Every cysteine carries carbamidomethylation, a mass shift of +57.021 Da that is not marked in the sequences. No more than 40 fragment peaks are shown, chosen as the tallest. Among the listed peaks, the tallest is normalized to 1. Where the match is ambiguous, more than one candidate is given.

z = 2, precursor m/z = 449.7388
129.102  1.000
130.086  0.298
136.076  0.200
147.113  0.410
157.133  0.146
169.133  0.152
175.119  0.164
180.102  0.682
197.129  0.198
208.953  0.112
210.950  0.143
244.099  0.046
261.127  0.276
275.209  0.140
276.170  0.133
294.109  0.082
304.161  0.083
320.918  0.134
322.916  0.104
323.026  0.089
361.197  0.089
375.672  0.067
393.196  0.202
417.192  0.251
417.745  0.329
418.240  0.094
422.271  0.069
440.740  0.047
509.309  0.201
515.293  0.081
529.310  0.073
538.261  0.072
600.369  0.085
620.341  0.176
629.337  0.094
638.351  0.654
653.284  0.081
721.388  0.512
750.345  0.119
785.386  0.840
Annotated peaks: 147.113 [y1], 275.209 [y2], 509.309 [y4], 638.351 [y5], 785.386 [y6], 393.196 [y6++], 261.127 [b2], 129.102 [y1-H2O], 130.086 [y1-NH3], 620.341 [y5-H2O], 721.388 [y6-CH4SO], 361.197 [y6-CH4SO++], 197.129 [b2-CH4SO]
Ranked matches:
1. IM[+15.9949]ESFKK 75%
2. LM[+15.9949]ESFKK 25%
The I/L forms fit the peaks equally well.
Observed mass: 897.463 Da

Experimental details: The analysed material came from Stylophora pistillata. Conditions of this sample: material: whole body tissue; treatment: seawater pCO2 ~480 ppm (control); time: 62 days; medium: seawater at 28 C; method: Q Exactive HF, label-free. Proteins were digested with trypsin. For these spectra the fragmentation method was HCD.